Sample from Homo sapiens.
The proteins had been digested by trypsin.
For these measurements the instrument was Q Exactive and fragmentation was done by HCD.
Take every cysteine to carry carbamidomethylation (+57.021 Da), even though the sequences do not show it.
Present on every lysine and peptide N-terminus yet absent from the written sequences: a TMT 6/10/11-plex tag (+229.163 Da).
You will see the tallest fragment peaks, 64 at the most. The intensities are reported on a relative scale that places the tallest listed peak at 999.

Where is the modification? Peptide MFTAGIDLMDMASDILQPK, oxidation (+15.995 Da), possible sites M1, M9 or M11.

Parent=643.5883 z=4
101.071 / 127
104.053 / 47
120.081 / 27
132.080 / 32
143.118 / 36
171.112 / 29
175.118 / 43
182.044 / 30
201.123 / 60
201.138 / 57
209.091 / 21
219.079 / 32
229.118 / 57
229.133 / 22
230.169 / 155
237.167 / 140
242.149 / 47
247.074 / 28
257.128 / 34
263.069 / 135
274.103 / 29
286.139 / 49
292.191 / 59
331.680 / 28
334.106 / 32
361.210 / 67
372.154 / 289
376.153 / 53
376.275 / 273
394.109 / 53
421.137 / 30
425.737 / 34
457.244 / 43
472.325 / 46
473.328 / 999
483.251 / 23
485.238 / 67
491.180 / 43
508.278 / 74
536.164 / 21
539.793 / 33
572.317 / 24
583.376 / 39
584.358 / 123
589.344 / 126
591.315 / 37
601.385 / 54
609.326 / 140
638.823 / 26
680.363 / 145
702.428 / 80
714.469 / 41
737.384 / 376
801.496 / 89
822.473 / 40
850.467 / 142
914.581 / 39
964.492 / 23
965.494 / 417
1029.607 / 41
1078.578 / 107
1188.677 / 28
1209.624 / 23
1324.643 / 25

Evidence: b9 at 1209.624 and b10 at 1324.643. Fits M11. Does not fit M9. When tested against b4 at 680.363, b5 at 737.384 and b6 at 850.467, the placement at M11 holds and the placement at M1 does not. Site assignment: M11 (MFTAGIDLMDM[Oxidation]ASDILQPK).

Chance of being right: 95%
Runners-up: MFTAGIDLM[Oxidation]DMASDILQPK [5%]
What each peak is under the best match: y1 = 376.275, y2 = 473.328, y2++ = 237.167, y3 = 601.385, y4 = 714.469, y7 = 1029.607, b1 = 361.210, b2 = 508.278, b3 = 609.326, b4 = 680.363, b5 = 737.384, b6 = 850.467, b7 = 965.494, b8 = 1078.578, b9 = 1209.624, b10 = 1324.643, y3-H2O = 583.376, y3-NH3 = 584.358, b3-H2O = 591.315, a6 = 822.473, internal-GI-CO = 143.118, internal-GI = 171.112, internal-ID-CO = 201.123, internal-M[Oxidation]A = 219.079, internal-ID = 229.118, internal-LQ = 242.149, internal-MD = 247.074, internal-DM[Oxidation] = 263.069, internal-ASD = 274.103, internal-GID = 286.139, internal-DM[Oxidation]A = 334.106, internal-MDM[Oxidation] = 394.109, internal-DM[Oxidation]AS = 421.137, imm(Q) = 101.071, imm(M) = 104.053, imm(F) = 120.081, cleaved tag = 230.169